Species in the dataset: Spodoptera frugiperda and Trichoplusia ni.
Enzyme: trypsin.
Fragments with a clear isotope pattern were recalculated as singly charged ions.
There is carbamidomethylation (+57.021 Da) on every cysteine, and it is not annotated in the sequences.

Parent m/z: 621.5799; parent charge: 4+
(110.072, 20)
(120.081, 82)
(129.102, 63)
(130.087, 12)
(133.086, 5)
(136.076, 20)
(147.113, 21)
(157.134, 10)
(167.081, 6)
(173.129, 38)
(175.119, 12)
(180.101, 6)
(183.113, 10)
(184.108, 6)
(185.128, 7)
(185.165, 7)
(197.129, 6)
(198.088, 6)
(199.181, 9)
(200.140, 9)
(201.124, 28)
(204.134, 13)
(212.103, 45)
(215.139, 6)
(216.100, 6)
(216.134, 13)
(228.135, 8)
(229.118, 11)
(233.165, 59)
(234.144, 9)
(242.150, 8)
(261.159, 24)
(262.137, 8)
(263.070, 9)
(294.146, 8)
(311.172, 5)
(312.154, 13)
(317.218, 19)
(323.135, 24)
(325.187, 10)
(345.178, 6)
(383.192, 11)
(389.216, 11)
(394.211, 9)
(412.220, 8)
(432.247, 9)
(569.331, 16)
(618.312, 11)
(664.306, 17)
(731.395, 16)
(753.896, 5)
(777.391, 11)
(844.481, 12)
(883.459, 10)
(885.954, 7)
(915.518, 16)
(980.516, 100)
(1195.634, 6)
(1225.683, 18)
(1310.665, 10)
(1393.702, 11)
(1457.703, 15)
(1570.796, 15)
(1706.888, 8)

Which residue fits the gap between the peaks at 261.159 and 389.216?
Spacing 128.057 -> glutamine (Q), residue mass 128.059.

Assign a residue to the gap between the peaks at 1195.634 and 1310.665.
They sit 115.031 apart, and that matches aspartate (D) (residue mass 115.027).

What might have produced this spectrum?
FLQPNLSLLM[+15.9949]DSKPGGSIHDLGK
Assignment confidence: secure

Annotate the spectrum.
mz,ion
110.072,Imm-H
120.081,Imm-F
129.102,y1-H2O
130.087,y1-NH3
147.113,y1
173.129,int LS-CO
183.113,int LS-H2O
184.108,int PN-CO
201.124,int LS
204.134,y2
212.103,int PN
216.134,int SK
228.135,y6+++
229.118,int DL
233.165,a2
242.150,int LQ
261.159,b2
263.070,int M[+15.9949]D
317.218,y3
325.187,int PNL
389.216,b3
412.220,int PNLS
432.247,y4
777.391,y15-NH3++
883.459,y9
885.954,y17++
980.516,y10
1195.634,y12
1310.665,y13
1393.702,y14-CH4SO
1457.703,y14
1570.796,y15